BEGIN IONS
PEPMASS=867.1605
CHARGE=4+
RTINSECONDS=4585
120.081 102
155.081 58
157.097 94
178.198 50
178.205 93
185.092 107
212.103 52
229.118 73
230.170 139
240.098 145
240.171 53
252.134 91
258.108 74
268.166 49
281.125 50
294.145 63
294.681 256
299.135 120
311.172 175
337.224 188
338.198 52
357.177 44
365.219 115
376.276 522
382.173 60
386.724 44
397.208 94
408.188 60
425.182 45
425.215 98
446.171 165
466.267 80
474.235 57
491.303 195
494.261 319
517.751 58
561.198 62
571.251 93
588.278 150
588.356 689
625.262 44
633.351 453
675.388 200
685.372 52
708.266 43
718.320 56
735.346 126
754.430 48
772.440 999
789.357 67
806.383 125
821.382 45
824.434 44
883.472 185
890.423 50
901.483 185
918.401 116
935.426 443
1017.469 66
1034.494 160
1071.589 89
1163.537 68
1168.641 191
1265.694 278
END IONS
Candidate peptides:
#1 NPVNYFAEVEQM[+15.9949]AFDPSNMPPGIEPSPDK[+229.1629] (prob. 55%)
#2 NPVNYFAEVEQMAFDPSNM[+15.9949]PPGIEPSPDK[+229.1629] (prob. 40%)
From protein: Catalase (Cat, P24270); Taxon: Mus musculus
Fragment annotation (top candidate):
ion	m/z
imm. F	120.081
PG internal	155.081
PS-CO internal	157.097
PS internal	185.092
b2	212.103
EV internal	229.118
whole tag	230.170
EQ-H2O internal	240.098
PPG internal	252.134
EQ internal	258.108
PGI internal	268.166
PSN-H2O internal	281.125
b3-NH3	294.145
y3++	294.681
PSN internal	299.135
b3	311.172
y4++	338.198
VEQ internal	357.177
PPGI internal	365.219
y1	376.276
y5++	386.724
PGIE internal	397.208
b4-NH3	408.188
NYF internal	425.182
b4	425.215
PVNY internal	474.235
y2	491.303
PPGIE internal	494.261
b5-NH3	571.251
b5	588.278
y3	588.356
y10++	633.351
y4	675.388
b6-NH3	718.320
b6	735.346
y5-H2O	754.430
y5	772.440
b7-NH3	789.357
b7	806.383
y6-H2O	883.472
y6	901.483
b8-NH3	918.401
b8	935.426
b9-NH3	1017.469
b9	1034.494
y8	1071.589
b10	1163.537
y9	1168.641
y10	1265.694

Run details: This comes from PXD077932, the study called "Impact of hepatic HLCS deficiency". Sample species: Mus musculus. The sample: run type: fraction series; material: liver; genotype: Hlcs floxed; time: 24 h fasted; tmt mix: eGFP-injected control and iCre-injected Hlcs liver knockout; fraction: 15. Digestion was done with trypsin. MS2 spectra: HCD, acquired on Orbitrap Fusion Lumos.